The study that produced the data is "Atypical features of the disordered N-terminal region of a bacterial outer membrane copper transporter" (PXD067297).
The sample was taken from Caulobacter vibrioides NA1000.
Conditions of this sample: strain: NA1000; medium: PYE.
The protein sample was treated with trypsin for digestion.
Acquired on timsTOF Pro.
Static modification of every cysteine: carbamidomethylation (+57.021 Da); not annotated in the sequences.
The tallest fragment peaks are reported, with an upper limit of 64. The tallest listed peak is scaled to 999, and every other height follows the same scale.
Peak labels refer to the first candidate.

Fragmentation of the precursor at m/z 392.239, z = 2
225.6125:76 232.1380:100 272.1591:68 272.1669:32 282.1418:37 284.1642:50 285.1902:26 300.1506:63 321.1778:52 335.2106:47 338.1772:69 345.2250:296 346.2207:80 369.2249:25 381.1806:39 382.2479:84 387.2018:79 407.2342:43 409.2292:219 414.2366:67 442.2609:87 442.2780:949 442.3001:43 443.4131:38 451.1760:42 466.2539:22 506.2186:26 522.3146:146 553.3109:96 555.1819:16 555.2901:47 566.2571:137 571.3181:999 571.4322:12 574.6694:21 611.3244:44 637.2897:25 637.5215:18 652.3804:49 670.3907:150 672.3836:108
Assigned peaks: 232.1380 is y2, 345.2250 is y3, 442.2780 is y4, 553.3109 is y5-H2O, 571.3181 is y5, 652.3804 is y6-H2O, 670.3907 is y6
Suggested sequence: LVEPIGR
Reliability: confident
Elemental formula: C35H62N10O10
Share of listed intensity explained: 57%
Backbone bonds with an ion: 5 of 6
Organism: Caulobacter vibrioides
Measured neutral mass: 782.463 Da
Stretches of unproven order: G6-R7